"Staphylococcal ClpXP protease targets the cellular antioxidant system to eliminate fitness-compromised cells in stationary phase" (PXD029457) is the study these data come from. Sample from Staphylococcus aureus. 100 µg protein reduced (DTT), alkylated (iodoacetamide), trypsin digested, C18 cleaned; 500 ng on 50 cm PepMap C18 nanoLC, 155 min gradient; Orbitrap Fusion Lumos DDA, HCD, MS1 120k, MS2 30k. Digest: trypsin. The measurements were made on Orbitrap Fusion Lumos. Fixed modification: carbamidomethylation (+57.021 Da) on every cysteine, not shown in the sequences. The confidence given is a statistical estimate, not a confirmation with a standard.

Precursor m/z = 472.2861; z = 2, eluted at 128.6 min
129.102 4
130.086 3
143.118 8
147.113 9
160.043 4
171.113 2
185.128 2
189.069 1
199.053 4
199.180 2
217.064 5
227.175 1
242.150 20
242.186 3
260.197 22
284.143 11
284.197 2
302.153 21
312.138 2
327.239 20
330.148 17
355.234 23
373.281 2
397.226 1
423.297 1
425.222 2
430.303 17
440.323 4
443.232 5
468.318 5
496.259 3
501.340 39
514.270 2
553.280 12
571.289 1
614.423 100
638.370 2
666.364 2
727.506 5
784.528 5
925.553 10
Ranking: unassigned
Observed mass: 942.558 Da